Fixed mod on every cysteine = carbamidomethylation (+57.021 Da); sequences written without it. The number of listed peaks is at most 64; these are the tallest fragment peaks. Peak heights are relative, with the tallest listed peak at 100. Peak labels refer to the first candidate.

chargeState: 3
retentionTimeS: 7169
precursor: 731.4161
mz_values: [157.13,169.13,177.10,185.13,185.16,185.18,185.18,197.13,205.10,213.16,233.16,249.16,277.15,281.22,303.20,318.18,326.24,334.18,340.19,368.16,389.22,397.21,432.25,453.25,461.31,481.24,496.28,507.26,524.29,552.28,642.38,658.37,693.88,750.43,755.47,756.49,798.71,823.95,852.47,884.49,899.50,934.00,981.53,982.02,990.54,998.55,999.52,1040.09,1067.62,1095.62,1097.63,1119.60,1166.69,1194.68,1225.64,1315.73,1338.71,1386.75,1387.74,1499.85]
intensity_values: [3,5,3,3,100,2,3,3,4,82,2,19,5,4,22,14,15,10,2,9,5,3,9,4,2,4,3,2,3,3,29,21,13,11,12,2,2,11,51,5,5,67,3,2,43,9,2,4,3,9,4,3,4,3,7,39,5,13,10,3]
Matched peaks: nothing assigned
Matches: not identified

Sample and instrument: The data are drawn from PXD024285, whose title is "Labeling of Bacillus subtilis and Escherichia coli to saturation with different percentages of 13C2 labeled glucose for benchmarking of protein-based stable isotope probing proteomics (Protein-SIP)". The study's record names Escherichia coli and Bacillus subtilis subsp. subtilis 6051-HGW. Sample details: strain: ATCC 6051; material: cells; medium: Bacillus minimal medium with glucose; treatment: glucose-2-13C labeling; dose: 0% 13C2 glucose (natural abundance). Enzymatic digestion was performed using trypsin. Recorded with HCD fragmentation (instrument: Q Exactive Plus).